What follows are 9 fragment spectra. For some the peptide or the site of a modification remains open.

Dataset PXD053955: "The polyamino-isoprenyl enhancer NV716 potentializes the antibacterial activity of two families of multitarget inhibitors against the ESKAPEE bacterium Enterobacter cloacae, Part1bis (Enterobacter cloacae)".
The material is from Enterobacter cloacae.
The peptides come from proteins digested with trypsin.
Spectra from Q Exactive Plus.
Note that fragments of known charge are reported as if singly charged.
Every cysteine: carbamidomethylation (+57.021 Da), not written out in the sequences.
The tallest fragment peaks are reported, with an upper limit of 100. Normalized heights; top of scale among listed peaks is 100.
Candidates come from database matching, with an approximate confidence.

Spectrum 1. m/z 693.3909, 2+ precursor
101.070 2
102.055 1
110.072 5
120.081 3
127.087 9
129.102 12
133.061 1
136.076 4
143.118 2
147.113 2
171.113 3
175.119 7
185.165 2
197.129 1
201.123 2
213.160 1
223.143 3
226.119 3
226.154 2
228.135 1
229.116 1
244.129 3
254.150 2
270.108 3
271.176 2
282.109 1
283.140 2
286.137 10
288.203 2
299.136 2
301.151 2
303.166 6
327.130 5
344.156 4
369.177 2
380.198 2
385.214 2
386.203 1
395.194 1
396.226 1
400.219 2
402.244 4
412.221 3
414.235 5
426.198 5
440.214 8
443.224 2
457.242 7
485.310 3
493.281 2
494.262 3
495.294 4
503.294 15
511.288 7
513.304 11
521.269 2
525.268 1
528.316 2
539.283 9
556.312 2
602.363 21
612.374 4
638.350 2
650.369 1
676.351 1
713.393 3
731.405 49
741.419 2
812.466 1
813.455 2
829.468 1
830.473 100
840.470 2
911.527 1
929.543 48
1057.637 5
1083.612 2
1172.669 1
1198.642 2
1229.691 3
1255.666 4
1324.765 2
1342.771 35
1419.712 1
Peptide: LGDK[+43.0058]VVEVTNLR, probable
Identified fragments: 102.055 E immonium, 143.118 a2, 171.113 b2, 175.119 y1, 201.123 int. VT, 228.135 int. NL, 271.176 y2-NH3, 286.137 b3, 288.203 y2, 344.156 int. GDK[+43.0058], 386.203 int. DK[+43.0058]V, 402.244 y3, 440.214 b4-NH3, 443.224 int. GDK[+43.0058]V, 457.242 b4, 503.294 y4, 528.316 a5, 539.283 b5-NH3, 556.312 b5, 602.363 y5, 638.350 b6-NH3, 713.393 y6-H2O, 731.405 y6, 812.466 y7-H2O, 813.455 y7-NH3, 830.473 y7, 911.527 y8-H2O, 929.543 y8, 1083.612 y9-NH3, 1198.642 y10-NH3, 1255.666 y11-NH3

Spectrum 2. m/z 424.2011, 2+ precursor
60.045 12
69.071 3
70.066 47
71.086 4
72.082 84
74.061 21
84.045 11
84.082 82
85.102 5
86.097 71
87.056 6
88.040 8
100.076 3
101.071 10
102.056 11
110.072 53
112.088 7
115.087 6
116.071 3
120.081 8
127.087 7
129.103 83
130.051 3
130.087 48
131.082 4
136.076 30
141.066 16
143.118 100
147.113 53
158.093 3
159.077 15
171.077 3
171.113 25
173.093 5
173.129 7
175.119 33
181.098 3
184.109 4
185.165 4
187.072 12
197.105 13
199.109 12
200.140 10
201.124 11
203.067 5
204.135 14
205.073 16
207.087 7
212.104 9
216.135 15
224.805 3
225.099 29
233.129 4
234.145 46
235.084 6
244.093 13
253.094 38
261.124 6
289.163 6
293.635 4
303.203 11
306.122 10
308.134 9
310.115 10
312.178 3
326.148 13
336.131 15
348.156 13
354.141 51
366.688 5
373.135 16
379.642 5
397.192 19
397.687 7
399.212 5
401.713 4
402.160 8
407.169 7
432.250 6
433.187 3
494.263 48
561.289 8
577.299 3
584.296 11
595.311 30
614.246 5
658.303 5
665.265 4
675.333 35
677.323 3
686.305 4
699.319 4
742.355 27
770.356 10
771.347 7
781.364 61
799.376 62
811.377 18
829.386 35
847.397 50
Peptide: [+27.9949]-SHTPYSK, likely; else S[+27.9949]HTPYSK, unlikely
Same sequence; the site is what is uncertain.
Identified fragments (top candidate): 60.045 S immonium, 70.066 P immonium, 74.061 T immonium, 84.082 K-NH3 immonium, 88.040 a1, 110.072 H immonium, 129.103 y1-H2O, 130.087 y1-NH3, 136.076 Y immonium, 147.113 y1, 216.135 y2-H2O, 225.099 a2, 234.145 y2, 235.084 b2-H2O, 253.094 b2, 326.148 a3, 336.131 b3-H2O, 348.156 int. PYS, 354.141 b3, 366.688 y6^2, 433.187 b4-H2O, 494.263 y4, 577.299 y5-H2O, 595.311 y5, 847.397 prec

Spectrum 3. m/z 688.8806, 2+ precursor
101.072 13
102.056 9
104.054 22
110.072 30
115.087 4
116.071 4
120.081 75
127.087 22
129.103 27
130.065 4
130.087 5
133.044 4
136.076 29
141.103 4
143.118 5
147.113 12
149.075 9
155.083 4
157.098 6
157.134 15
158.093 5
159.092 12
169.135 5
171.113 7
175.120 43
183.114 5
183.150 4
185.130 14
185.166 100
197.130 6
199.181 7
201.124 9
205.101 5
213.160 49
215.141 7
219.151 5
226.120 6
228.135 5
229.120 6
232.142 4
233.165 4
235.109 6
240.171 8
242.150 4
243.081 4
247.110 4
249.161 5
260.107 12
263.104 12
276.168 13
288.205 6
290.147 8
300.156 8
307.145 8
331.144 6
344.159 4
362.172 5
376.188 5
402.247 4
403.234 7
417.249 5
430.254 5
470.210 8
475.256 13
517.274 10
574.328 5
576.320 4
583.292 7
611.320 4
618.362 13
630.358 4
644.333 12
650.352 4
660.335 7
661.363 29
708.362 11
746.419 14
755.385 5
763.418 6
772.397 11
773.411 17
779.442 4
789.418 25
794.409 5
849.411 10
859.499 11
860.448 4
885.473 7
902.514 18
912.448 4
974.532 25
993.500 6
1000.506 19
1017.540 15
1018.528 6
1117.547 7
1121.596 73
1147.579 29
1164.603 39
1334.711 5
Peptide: LVFDLQSK[+43.0058]LDR, probable
Identified fragments: 101.072 Q immonium, 120.081 F immonium, 158.093 y1-NH3, 175.120 y1, 185.166 a2, 201.124 int. DL-CO, 213.160 b2, 229.120 int. DL, 235.109 int. FD-CO, 242.150 int. LQ, 263.104 int. FD, 290.147 y2, 362.172 int. VFD, 376.188 int. FDL, 403.234 y3, 475.256 b4, 574.328 y4, 644.333 y5-NH3, 661.363 y5, 772.397 y6-NH3, 789.418 y6, 885.473 y7-NH3, 902.514 y7, 974.532 b8, 1000.506 y8-NH3, 1017.540 y8, 1147.579 y9-NH3, 1164.603 y9

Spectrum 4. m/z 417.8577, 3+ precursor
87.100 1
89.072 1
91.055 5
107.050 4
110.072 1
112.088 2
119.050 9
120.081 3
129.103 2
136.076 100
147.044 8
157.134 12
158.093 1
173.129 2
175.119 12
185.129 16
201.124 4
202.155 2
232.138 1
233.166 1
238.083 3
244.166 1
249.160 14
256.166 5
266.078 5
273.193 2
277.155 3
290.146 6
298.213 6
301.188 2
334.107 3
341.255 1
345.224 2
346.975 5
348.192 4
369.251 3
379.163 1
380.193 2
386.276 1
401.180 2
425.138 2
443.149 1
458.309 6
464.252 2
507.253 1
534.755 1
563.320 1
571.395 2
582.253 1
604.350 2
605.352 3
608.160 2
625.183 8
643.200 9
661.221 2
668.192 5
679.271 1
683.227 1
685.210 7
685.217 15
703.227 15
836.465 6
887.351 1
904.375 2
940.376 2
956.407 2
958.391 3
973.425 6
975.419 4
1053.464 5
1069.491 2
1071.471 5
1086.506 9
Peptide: YLAIANYEDR with an aluminium ion in place of three protons (+23.958 Da); the site is not settled, probable
Identified fragments: 112.088 R-NH3 immonium, 136.076 Y immonium, 157.134 int. LA-CO, 158.093 y1-NH3, 175.119 y1, 185.129 int. LA, 249.160 a2, 256.166 int. AIA, 277.155 b2, 290.146 y2, 298.213 int. LAI, 348.192 b3, 369.251 int. LAIA, 425.138 y3-H2O, 443.149 y3, 703.227 y5-NH3, 887.351 y7-NH3, 904.375 y7, 958.391 y8-NH3, 975.419 y8, 1071.471 y9-NH3

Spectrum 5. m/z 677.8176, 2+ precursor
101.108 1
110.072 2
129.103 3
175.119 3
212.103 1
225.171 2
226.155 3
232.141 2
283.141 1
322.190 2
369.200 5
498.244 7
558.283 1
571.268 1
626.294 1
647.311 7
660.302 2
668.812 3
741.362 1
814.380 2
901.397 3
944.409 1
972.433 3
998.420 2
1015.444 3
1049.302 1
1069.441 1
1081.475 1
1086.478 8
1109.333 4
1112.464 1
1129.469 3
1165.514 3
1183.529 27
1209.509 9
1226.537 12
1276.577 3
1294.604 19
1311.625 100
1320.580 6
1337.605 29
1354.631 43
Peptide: KPNACK[+43.0058]DEHGR, likely; else K[+43.0058]PNACKDEHGR, unlikely
Same sequence; the site is what is uncertain.
Identified fragments (top candidate): 101.108 a1, 110.072 H immonium, 175.119 y1, 226.155 b2, 232.141 y2, 322.190 b3-H2O, 369.200 y3, 498.244 y4, 571.268 b5, 668.812 prec-H2O^2, 944.409 y7, 998.420 y8-NH3, 1015.444 y8, 1112.464 y9-NH3, 1209.509 y10-NH3, 1226.537 y10, 1354.631 prec

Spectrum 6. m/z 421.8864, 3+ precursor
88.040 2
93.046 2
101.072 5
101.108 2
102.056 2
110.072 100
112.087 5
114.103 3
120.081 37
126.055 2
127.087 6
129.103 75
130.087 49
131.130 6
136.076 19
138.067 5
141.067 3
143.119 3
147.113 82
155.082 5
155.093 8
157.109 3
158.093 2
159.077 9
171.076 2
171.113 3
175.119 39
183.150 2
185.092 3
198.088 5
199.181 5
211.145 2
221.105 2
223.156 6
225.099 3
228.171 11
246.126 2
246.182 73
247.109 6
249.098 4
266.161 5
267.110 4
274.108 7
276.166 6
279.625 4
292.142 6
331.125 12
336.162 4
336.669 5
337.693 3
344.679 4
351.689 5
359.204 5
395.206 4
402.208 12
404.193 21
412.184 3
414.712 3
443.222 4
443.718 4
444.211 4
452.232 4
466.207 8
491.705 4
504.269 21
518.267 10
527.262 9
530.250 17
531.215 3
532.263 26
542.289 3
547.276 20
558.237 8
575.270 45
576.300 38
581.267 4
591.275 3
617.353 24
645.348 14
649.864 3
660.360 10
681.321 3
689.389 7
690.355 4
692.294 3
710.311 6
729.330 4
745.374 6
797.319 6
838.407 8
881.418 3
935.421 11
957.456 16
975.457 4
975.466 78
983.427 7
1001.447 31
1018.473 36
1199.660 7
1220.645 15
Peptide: no reliable match

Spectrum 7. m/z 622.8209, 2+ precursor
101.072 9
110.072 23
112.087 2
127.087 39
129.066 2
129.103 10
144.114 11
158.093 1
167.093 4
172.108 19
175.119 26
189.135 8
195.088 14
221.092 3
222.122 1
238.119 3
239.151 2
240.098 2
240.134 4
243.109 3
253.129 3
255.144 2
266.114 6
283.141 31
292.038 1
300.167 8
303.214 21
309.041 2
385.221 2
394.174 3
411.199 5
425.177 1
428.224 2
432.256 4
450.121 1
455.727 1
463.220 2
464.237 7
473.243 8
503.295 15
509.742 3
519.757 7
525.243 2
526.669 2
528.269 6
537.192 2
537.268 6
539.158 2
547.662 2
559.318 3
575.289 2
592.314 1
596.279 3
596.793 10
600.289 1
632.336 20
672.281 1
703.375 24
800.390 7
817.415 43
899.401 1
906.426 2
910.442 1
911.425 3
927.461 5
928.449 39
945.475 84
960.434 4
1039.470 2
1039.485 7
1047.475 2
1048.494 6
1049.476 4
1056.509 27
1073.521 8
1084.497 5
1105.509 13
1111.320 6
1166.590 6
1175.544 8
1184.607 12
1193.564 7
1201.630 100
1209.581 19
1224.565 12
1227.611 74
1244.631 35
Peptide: K[+43.0058]QQNAEAEKR, likely; else [+43.0058]-KQQNAEAEKR, unlikely
Same sequence; the site is what is uncertain.
Identified fragments (top candidate): 101.072 Q immonium, 112.087 R-NH3 immonium, 144.114 a1, 158.093 y1-NH3, 175.119 y1, 243.109 int. QN, 283.141 b2-NH3, 300.167 b2, 303.214 y2, 411.199 b3-NH3, 428.224 b3, 432.256 y3, 464.237 y8-H2O^2, 473.243 y8^2, 503.295 y4, 525.243 b4-NH3, 528.269 y9-H2O^2, 537.268 y9^2, 596.279 b5-NH3, 632.336 y5, 703.375 y6, 800.390 y7-NH3, 817.415 y7, 927.461 y8-H2O, 928.449 y8-NH3, 945.475 y8, 1056.509 y9-NH3, 1073.521 y9, 1244.631 prec

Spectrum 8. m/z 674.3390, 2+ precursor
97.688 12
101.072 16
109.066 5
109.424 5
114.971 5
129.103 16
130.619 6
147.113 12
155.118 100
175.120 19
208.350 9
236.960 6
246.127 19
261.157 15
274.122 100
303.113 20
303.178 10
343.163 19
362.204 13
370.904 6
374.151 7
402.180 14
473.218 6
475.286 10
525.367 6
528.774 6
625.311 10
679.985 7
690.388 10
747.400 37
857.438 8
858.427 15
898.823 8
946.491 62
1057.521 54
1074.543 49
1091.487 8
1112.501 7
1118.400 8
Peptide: [+43.0058]-VMQAQGSQLTNK, likely
Identified fragments: 101.072 Q immonium, 129.103 y1-H2O, 147.113 y1, 246.127 a2, 261.157 y2, 274.122 b2, 362.204 y3, 402.180 b3, 473.218 b4, 475.286 y4, 528.774 y10-H2O^2, 747.400 y7, 857.438 y8-H2O, 858.427 y8-NH3, 946.491 y9, 1057.521 y10-NH3, 1074.543 y10

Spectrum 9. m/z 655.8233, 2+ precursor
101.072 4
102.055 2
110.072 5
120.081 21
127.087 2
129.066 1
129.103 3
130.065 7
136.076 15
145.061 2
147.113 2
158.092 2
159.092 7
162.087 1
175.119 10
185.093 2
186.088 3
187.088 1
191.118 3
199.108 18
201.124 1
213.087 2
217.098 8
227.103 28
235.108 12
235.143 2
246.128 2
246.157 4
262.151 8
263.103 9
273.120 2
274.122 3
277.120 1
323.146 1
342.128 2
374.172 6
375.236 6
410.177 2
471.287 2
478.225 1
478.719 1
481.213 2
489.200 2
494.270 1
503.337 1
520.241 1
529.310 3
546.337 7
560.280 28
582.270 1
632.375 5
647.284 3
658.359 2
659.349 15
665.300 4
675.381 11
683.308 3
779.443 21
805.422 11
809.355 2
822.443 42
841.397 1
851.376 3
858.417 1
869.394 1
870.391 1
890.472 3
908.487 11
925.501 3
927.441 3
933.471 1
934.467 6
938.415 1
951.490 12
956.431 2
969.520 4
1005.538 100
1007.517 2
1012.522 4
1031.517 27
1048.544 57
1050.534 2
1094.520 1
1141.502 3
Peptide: FDPEFEK[+43.0058]ISR, probable
Identified fragments: 102.055 E immonium, 120.081 F immonium, 158.092 y1-NH3, 175.119 y1, 235.108 a2, 262.151 y2, 263.103 b2, 342.128 int. DPE, 374.172 int. PEF, 375.236 y3, 489.200 b4, 529.310 y4-NH3, 546.337 y4, 658.359 y5-NH3, 675.381 y5, 805.422 y6-NH3, 822.443 y6, 934.467 y7-NH3, 951.490 y7, 1031.517 y8-NH3, 1048.544 y8